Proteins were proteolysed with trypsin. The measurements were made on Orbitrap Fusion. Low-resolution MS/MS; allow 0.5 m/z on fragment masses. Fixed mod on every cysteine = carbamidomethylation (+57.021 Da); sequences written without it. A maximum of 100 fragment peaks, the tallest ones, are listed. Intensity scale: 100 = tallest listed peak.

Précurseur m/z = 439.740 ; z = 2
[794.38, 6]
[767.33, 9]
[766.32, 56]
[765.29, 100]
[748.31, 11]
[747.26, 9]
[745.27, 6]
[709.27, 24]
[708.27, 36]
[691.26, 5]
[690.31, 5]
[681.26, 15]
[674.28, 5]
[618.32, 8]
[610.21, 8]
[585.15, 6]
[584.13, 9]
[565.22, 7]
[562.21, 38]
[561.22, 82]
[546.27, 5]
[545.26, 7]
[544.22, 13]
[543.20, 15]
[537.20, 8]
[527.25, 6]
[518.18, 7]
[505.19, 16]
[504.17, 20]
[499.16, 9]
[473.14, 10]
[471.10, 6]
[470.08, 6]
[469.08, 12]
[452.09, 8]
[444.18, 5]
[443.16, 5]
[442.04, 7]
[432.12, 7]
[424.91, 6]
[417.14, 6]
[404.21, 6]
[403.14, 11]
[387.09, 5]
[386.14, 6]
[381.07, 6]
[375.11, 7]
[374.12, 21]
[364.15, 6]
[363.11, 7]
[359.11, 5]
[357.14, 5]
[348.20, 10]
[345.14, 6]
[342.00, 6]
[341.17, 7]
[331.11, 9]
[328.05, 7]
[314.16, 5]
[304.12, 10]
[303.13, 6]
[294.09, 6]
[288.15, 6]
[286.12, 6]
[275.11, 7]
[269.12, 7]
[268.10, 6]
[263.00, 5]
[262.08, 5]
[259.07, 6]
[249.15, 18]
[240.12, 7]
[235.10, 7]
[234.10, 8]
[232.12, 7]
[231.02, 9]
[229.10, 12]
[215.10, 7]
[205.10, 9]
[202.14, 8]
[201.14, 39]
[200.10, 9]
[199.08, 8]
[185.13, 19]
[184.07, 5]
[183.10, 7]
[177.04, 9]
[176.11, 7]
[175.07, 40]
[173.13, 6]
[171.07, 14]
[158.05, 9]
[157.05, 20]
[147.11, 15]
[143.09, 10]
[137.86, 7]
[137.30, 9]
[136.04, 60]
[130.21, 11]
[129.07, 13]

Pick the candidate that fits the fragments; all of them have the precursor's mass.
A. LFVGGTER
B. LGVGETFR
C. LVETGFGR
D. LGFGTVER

D.

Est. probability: 99%
Fragment ions: 143.09 a2, 157.05 y1-H2O, 171.07 b2, 175.07 y1, 286.12 y2-H2O, 304.12 y2, 357.14 b4-H2O, 386.14 y3-NH3, 403.14 y3, 504.17 y4, 543.20 y5-H2O, 561.22 y5, 562.21 y5 iso1, 690.31 y6-H2O, 691.26 y6-NH3, 708.27 y6, 747.26 y7-H2O, 748.31 y7-NH3, 765.29 y7, 766.32 y7 iso1